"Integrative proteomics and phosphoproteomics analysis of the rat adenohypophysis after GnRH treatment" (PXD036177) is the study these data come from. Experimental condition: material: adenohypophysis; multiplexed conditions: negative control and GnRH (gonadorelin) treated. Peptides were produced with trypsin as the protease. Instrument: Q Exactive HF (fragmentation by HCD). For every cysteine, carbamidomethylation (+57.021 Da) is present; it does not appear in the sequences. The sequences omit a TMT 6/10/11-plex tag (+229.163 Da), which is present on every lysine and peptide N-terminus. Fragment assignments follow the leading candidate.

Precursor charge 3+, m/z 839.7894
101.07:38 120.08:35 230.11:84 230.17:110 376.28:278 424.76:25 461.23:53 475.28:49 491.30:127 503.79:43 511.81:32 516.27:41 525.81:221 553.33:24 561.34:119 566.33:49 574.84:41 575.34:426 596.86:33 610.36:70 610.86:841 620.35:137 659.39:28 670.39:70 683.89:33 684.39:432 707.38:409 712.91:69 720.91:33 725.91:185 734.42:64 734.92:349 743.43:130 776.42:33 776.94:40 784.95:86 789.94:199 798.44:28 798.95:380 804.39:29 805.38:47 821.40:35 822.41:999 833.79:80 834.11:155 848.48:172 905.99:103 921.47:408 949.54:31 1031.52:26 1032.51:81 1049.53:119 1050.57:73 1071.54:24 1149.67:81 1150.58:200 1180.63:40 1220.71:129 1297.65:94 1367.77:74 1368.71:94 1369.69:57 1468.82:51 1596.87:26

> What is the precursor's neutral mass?
Result 2516.346 Da; calc: (m/z − 1.00728) × 3.

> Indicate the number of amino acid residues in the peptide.
Length: 16 residues.

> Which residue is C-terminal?
It is lysine (K).

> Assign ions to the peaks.
ion	m/z
y1 +K	376.28
y2 +D	491.30
y3 +E	620.35
y4 +S	707.38
y5 +N(deam)	822.41
y6 +V	921.47
y7 +Q	1049.53
y8 +T	1150.58
y9 +F	1297.65
b3^2+ +KTC	424.76
b4^2+ +T	475.28
b5^2+ +T	525.81
b6 +V	1149.67
b6^2+	575.34
b7 +A	1220.71
b7^2+	610.86
b8 +F	1367.77
b8^2+	684.39
b9 +T	1468.82
b9^2+	734.92
b10^2+ +Q	798.95
b11^2+ +V	848.48
b12^2+ +N(deam)	905.99
b15^2+ +SED	1071.54
y5-H2O	804.39
y5-NH3	805.38
y7-H2O	1031.52
y7-NH3	1032.51
y7-H2O^2+	516.27
b6-H2O^2+	566.33
b9-H2O^2+	725.91
b10-H2O^2+	789.94
p-H2O^3+	833.79
p-NH3^3+	834.11
internal TQ	230.11
imm Q	101.07
imm F	120.08
tag ion	230.17

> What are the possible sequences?
KTCTTVAFTQVN(deam)SEDK
Reliability: 0.99